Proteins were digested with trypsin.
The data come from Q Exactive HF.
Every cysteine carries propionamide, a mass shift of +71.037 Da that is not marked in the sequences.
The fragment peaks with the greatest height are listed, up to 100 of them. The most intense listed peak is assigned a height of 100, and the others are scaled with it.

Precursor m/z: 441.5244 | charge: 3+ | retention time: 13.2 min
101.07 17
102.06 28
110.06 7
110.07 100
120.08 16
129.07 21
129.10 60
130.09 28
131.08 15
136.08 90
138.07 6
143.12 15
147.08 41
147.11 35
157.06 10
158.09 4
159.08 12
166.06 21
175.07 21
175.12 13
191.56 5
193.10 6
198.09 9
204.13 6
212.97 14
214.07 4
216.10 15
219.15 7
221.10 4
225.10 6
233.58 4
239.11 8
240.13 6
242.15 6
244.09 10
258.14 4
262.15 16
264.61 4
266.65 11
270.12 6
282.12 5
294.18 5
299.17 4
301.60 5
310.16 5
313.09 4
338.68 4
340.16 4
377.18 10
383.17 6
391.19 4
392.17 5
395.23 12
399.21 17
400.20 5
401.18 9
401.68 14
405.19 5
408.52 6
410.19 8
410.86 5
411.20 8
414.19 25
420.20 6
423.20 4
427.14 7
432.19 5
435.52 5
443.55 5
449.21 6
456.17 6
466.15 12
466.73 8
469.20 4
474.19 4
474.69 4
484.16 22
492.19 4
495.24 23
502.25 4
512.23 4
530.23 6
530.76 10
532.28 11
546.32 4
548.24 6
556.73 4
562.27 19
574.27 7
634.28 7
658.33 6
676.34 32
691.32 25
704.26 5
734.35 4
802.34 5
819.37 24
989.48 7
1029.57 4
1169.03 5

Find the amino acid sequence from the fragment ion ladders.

With a charge of 3+, the precursor at m/z 441.5244 amounts to 1321.551 Da as a neutral molecule.

y-ion ladder, read starting at the C-terminus, from H2O plus a proton (19.018):
y1 147.11: +128.09 = K
y2 294.18: +147.07 = F
y3 395.23: +101.05 = T
y4 532.28: +137.05 = H
y6 676.34: +144.06 = tentatively G + S, order unknown
From the last y ion up to MH+: 646.22 = a gap, not read here

Series: b; read from: N-terminus; start: a proton (1.007):
b1 166.06: +165.05 = H with the terminal +27.99
b2 313.09: +147.03 = M(+15.99)
b3 427.14: +114.05 = N
b4 484.16: +57.02 = G

The complement of y 676.34 lies 163.07 from b 484.16: Y

Together the steps give [Formyl]-HM[Oxidation]NGY<144.06>HTFK, with each open stretch written as its mass.

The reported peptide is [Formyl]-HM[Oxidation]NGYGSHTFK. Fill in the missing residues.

GS weighs 144.053, for the gap of 144.06.
Calculated mass 1321.551 Da; observed 1321.551 Da.

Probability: 0.90
Ions assigned:
  110.07 immonium H
  120.08 immonium F
  129.10 y1-H2O
  130.09 y1-NH3
  136.08 immonium Y
  138.07 a1
  147.11 y1
  166.06 b1
  214.07 b3 2+
  233.58 b4-H2O 2+
  266.65 y4 2+
  282.12 internal GSH
  294.18 y2
  310.16 y5 2+
  313.09 b2
  338.68 y6 2+
  383.17 internal GSHT
  395.23 y3
  411.20 y7-H2O 2+
  420.20 y7 2+
  427.14 b3
  435.52 precursor-H2O 3+
  466.15 b4-H2O
  484.16 b4
  532.28 y4
  658.33 y6-H2O
  676.34 y6